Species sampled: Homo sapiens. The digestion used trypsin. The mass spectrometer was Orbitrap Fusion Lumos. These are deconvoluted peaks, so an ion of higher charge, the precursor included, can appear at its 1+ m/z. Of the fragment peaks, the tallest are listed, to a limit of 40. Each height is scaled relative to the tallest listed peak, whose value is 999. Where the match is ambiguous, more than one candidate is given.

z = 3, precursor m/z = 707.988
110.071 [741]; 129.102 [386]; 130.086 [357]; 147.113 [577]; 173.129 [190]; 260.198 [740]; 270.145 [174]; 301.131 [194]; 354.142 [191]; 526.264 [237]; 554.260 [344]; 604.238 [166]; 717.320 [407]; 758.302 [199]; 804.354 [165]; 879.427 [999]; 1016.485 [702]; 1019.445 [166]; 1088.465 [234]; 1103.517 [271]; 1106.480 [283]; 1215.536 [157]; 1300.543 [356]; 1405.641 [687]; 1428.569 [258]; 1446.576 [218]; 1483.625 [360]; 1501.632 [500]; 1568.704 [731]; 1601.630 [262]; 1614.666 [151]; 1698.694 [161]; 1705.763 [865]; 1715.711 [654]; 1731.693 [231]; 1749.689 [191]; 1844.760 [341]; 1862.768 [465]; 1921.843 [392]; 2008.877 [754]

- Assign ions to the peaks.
  y1 +K 147.113, y2 +L 260.198, y8 879.427, y9 +H 1016.485, y10 +S 1103.517, y13 +SSQ 1405.641, y14 +Y 1568.704, y15 +H 1705.763, y17 +SE 1921.843, y18 +S 2008.877, b5 554.260, b6 +Y 717.320, b7 +S 804.354, b9 +SQ 1019.445, b10 +S 1106.480, b14 1501.632, b17 +MTE 1862.768, y1-H2O 129.102, y1-NH3 130.086, b3-H2O 270.145, b10-H2O 1088.465, b14-H2O 1483.625, b15-H2O 1614.666, b16-H2O 1715.711, b17-H2O 1844.760, a2 173.129, a5 526.264, int HY 301.131, int SEH 354.142, H immonium 110.071

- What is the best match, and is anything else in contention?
  LSSEHYSSQSHGNSMTELK, probability 0.99